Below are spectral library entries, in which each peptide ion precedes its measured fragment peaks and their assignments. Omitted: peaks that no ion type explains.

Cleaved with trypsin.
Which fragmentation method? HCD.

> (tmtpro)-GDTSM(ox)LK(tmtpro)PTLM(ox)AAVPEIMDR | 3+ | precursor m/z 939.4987
(175.119, 76) (y1)
(305.215, 28) (intact tag)
(477.264, 31) (b2)
(534.271, 19) (y4)
(665.341, 10) (b4)
(679.387, 43) (b7^2)
(748.380, 11) (b5-CH4SO)
(760.367, 80) (y6)
(859.435, 17) (y7)
(861.465, 11) (b6-CH4SO)
(918.168, 66) (precursor-CH4SO^3)
(930.470, 18) (y8)
(1001.511, 21) (y9)
(1084.547, 28) (y10-CH4SO)
(1197.630, 17) (y11-CH4SO)
(1264.178, 11) (b18^2)
(1264.682, 31) (b18^2 13C)
(1298.686, 21) (y12-CH4SO)
(1395.733, 100) (y13-CH4SO)
(1459.725, 28) (y13)
Assignment confidence: very strong

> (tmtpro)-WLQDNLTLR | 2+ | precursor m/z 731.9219
(158.093, 7) (y1-NH3)
(175.119, 49) (y1)
(215.139, 6) (internal LT)
(271.177, 6) (y2-NH3)
(305.215, 23) (intact tag)
(389.251, 6) (y3)
(463.299, 15) (a1)
(491.294, 26) (b1)
(502.335, 6) (y4)
(599.352, 10) (y5-NH3)
(604.379, 18) (b2)
(616.378, 100) (y5)
(847.464, 21) (b4)
(859.464, 11) (y7)
(961.507, 17) (b5)
(972.548, 21) (y8)
Assignment confidence: very strong

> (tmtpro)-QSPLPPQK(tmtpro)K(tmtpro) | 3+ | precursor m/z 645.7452
(305.215, 61) (intact tag)
(433.273, 60) (b1)
(451.320, 63) (y1)
(502.297, 13) (b2-H2O)
(520.306, 65) (b2)
(554.871, 16) (y4^2)
(603.398, 100) (y5^2)
(702.448, 34) (a4)
(708.467, 12) (y7^2)
(730.443, 74) (b4)
(1108.735, 22) (y4)
(1205.787, 43) (y5)
Assignment confidence: very strong